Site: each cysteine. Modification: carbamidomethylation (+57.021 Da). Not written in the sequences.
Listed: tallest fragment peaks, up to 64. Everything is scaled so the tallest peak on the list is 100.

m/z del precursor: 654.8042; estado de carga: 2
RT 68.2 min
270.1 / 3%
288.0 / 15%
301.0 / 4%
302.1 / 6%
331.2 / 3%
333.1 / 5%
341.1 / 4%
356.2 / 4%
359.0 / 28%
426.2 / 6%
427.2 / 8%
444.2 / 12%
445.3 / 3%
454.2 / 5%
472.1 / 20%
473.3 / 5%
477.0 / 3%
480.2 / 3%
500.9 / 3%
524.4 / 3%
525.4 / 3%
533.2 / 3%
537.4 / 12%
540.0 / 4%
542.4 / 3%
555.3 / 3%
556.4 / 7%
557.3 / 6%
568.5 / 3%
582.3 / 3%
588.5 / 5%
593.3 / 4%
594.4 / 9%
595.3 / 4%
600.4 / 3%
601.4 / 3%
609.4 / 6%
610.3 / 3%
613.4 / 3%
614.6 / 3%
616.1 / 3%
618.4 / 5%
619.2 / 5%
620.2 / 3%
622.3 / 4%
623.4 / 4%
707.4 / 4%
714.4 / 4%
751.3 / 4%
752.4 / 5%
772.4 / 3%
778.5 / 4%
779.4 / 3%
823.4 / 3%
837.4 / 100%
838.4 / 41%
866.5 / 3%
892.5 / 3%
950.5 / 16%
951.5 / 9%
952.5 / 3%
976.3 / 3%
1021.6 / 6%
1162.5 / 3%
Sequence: DGDAIWNGFWK (prob. 0.99)
Intensity explained: 63%
Bond coverage: 7 of 10
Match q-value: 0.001
Organism: Trypanosoma cruzi
Order not fixed by the main ion series: D1-D3, W6-N7
Marked peaks: 270.1 b3-H2O, 288.0 b3, 331.2 a4, 333.1 y2, 341.1 b4-H2O, 359.0 b4, 444.2 a5, 454.2 b5-H2O, 472.1 b5, 473.3 b5 isotope, 480.2 y3, 537.4 y4, 772.4 b7, 837.4 y6, 838.4 y6 isotope, 950.5 y7, 951.5 y7 isotope, 976.3 b9, 1021.6 y8, 1162.5 b10

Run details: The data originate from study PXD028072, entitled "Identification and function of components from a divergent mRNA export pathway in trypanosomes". The specimen is from Trypanosoma cruzi Dm28c. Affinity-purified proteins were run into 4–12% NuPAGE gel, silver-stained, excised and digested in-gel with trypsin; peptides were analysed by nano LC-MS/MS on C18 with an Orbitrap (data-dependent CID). Recorded for this sample: strain: Dm28c; genotype: wild type. Proteolysis: trypsin. Instrument: LTQ Orbitrap XL ETD. Fragment m/z values are accurate only to about 0.5.